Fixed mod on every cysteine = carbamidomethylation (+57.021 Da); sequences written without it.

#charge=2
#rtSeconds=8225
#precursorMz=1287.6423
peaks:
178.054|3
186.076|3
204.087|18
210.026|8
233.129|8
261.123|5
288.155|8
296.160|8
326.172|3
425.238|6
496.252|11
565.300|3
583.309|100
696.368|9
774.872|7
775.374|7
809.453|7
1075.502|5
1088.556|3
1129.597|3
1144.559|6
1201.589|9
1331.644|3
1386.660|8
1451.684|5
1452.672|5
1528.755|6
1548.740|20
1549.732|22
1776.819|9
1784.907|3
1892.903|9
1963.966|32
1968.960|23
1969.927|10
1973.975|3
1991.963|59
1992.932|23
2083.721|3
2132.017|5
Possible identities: {"ELTVYPVDEPMREFWVPPTPAT": "90%"}
Calculated mass: 2573.2512 Da
Intensity explained: 59%
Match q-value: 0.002
Observed mass: 2573.270 Da
Order taken from the database: E1-V4, P6-E9, P10-R12, E13-W15, P17-T19, P20-T22
Peak identities:
- 288.155: y3
- 583.309: y6
- 1144.559: y10
- 1528.755: y13
- 1968.960: y17
- 2132.017: y18
- 1892.903: b15
- 1991.963: b16
- 565.300: y6-H2O
- 326.172: b3-H2O
- 425.238: b4-H2O
- 1973.975: b16-H2O
- 1963.966: a16
- 233.129: internal YP-CO
- 261.123: internal YP
- 296.160: internal PPT

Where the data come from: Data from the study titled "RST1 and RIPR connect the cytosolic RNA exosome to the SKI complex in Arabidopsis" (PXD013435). Source organism: Arabidopsis thaliana. Recorded for this sample: strain: Col-0; material: flower buds. Enzyme used for proteolysis: trypsin. Acquired on Q Exactive.